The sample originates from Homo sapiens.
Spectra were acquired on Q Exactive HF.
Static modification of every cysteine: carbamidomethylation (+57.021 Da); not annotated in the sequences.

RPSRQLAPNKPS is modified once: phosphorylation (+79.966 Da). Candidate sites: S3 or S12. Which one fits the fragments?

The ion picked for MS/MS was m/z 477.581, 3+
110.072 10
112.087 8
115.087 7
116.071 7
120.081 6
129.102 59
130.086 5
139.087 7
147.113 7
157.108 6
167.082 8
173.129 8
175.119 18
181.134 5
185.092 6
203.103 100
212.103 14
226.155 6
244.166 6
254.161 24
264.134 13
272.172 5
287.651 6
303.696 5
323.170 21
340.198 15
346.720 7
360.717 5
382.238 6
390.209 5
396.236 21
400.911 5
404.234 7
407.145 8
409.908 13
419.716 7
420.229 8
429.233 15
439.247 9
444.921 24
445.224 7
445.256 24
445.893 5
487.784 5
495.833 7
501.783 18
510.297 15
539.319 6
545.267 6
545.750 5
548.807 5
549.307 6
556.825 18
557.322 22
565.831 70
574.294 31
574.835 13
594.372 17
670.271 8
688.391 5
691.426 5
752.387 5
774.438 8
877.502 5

It is on S3, making the peptide RPS[Phospho]RQLAPNKPS. A modification at S3 accounts for y2 at 203.103 and b7^2 at 445.224, whereas one at S12 does not.

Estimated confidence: very high, 99%
Interpreted peaks:
y2: 203.103
b10-98^2: 565.831
y4: 445.256
b2: 254.161
precursor-98^3: 444.921
b7-98^2: 396.236
b3-98: 323.170
b9-98^2: 501.783
internal-PNK: 340.198
imm. R-17: 112.087
b7^2: 445.224
y2-18: 185.092
b6-98^2: 360.717